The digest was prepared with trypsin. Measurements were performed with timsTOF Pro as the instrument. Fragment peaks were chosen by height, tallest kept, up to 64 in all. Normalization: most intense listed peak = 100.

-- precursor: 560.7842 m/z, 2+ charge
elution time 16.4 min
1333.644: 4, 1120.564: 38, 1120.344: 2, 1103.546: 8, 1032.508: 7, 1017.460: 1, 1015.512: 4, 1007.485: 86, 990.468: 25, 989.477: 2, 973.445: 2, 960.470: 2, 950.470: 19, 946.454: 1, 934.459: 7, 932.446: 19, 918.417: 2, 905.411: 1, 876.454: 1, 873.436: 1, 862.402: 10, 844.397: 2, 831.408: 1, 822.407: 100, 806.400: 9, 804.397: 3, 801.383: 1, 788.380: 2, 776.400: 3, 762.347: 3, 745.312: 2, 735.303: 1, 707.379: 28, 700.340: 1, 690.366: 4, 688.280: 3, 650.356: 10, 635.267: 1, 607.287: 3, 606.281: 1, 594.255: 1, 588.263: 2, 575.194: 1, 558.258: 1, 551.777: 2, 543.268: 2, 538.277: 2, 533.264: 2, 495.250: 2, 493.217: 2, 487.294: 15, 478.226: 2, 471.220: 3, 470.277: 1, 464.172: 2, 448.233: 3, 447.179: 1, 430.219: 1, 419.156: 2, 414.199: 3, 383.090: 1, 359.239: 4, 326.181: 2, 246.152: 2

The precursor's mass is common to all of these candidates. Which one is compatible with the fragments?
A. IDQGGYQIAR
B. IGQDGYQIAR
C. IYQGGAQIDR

It's B: IGQDGYQIAR. Tally of matched b and y ions: 10 for A, 12 for B and 2 for C.

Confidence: 0.99
Fragment annotation: y2 = 246.152; y3 = 359.239; b4 = 414.199; int(QDGY) = 464.172; y4-NH3 = 470.277; b5 = 471.220; y4 = 487.294; y9-H2O^2 = 495.250; p-H2O^2 = 551.777; y5 = 650.356; y6-NH3 = 690.366; y6 = 707.379; b7-NH3 = 745.312; b7 = 762.347; y7-H2O = 804.397; y7 = 822.407; y8-H2O = 932.446; b9 = 946.454; y8 = 950.470; y9-H2O = 989.477; y9-NH3 = 990.468; y9 = 1007.485; p = 1120.564